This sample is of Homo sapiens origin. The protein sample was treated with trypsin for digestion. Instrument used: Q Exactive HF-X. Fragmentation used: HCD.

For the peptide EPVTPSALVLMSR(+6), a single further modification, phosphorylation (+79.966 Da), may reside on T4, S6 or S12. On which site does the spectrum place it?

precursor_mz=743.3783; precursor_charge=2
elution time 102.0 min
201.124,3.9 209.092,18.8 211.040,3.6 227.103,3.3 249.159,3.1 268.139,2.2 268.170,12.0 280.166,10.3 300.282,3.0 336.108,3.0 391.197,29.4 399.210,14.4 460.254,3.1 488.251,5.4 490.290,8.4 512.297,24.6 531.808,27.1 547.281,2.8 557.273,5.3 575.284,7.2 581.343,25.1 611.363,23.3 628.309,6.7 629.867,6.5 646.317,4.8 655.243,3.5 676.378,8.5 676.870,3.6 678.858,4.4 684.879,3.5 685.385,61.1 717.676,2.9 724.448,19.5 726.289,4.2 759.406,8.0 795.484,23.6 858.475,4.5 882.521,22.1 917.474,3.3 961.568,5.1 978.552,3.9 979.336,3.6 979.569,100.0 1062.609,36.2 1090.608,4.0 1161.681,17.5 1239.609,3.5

Compatible with y9++ at 490.290, y8 at 882.521 and y9 at 979.569: T4. Not compatible: S6. The ions y4 at 512.297, y7 at 795.484 and y9 at 979.569 fit T4 and not S12. The site of modification is T4; the peptide is EPVT(ph)PSALVLMSR(+6).

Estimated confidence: 99%
Peak identities:
209.092,b2-H2O
227.103,b2
268.170,y2
399.210,y3
490.290,y9++
512.297,y4
531.808,y10-H3PO4++
581.343,y11-H3PO4++
611.363,y5
629.867,y12-H3PO4++
678.858,y12++
724.448,y6
795.484,y7
882.521,y8
961.568,y9-H2O
979.569,y9
1062.609,y10-H3PO4
1161.681,y11-H3PO4